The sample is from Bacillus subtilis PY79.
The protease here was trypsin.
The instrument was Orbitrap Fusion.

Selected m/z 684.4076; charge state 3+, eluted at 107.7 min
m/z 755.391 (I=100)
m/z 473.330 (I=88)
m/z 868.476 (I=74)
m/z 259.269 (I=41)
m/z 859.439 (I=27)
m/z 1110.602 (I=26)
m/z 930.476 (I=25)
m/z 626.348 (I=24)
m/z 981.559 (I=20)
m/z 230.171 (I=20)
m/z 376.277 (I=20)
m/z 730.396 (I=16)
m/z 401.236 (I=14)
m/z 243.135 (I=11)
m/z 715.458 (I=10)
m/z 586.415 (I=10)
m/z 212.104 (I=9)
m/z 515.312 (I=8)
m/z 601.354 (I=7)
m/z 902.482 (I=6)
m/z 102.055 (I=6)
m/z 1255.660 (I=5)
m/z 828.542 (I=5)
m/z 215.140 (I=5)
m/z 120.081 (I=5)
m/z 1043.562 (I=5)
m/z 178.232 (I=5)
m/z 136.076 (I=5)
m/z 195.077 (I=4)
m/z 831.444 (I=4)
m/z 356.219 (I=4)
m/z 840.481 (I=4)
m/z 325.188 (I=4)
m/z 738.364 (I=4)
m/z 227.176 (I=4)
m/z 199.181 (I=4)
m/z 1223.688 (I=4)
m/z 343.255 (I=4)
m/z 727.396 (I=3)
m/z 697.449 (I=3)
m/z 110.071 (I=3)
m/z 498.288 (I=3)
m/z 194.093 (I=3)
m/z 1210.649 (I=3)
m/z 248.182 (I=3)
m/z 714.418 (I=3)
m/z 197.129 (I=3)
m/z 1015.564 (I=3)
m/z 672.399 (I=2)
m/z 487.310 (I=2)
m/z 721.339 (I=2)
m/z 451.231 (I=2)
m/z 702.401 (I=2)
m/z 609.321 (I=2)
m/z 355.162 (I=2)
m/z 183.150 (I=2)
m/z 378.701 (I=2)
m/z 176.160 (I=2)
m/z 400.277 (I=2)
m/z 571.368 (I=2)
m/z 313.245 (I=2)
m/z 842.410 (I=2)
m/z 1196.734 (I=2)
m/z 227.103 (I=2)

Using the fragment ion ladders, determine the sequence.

Precursor neutral mass is 2050.201 Da (m/z 684.4076, charge state 3+).

y ladder from the C-terminus, baseline water + proton = 19.018:
y1 376.277: +357.259 = K(+229.16)
y2 473.330: +97.053 = P
y3 586.415: +113.085 = L/I
y4 715.458: +129.043 = E
y5 828.542: +113.084 = L/I
Step from the last y ion to MH+: 1222.67 = a gap that this step does not resolve

b series, reading in from the N-terminus, initial value a proton (1.007):
b2 401.236: +400.229 = a gap that fits G + N, after taking off the terminal +229.16 (order open)
b3 498.288: +97.052 = P
b4 626.348: +128.060 = Q
b5 755.391: +129.043 = E
b6 868.476: +113.085 = L/I
b7 981.559: +113.083 = L/I
b8 1110.602: +129.043 = E
b9 1223.688: +113.086 = L/I

Partial sequence: <400.229>PQELLELLELPK[+229.1629]. Read L as L or I.

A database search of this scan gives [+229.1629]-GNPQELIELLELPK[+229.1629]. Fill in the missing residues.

[+229.1629]-GN accounts for the 400.229 gap (calc. 400.227).
Peptide mass: 2050.208 Da (calculated).

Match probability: 99%
Peaks accounted for: 102.055 -> E immonium | 199.181 -> int. LI-CO | 212.104 -> int. NP | 215.140 -> int. EL-CO | 227.176 -> int. LI | 230.171 -> whole tag | 243.135 -> int. EL | 355.162 -> int. PQE | 356.219 -> int. ELI | 376.277 -> y1 | 401.236 -> b2 | 473.330 -> y2 | 498.288 -> b3 | 586.415 -> y3 | 609.321 -> b4-NH3 | 626.348 -> b4 | 697.449 -> y4-H2O | 715.458 -> y4 | 727.396 -> a5 | 738.364 -> b5-NH3 | 755.391 -> b5 | 828.542 -> y5 | 840.481 -> a6 | 868.476 -> b6 | 981.559 -> b7 | 1110.602 -> b8 | 1223.688 -> b9